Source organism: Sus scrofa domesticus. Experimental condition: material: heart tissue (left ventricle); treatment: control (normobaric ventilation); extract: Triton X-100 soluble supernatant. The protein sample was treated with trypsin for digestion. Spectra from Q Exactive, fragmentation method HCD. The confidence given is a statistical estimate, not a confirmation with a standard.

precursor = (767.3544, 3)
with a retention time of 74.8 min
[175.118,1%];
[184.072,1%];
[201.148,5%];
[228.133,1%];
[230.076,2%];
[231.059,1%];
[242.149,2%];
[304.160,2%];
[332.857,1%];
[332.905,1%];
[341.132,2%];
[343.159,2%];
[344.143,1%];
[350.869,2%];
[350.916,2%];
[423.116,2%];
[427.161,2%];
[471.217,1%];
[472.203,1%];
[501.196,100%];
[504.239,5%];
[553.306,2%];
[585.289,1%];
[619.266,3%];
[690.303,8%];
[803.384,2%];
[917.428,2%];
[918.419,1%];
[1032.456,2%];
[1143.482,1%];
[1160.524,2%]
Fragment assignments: 175.118 is y1, 231.059 is b2, 304.160 is y2, 343.159 is int. DNL, 344.143 is b3, 471.217 is int. QDNL, 472.203 is b4, 504.239 is y4, 585.289 is b5, 619.266 is y5, 690.303 is y6, 803.384 is y7, 917.428 is y8, 1032.456 is y9, 1143.482 is y10-NH3, 1160.524 is y10
ID: N(deam)DLQLQVQAEQDNLADAEER
How sure: 0.70
Close rivals: NDLQ(deam)LQVQAEQDNLADAEER - 0.20
Same sequence; the site is what is uncertain.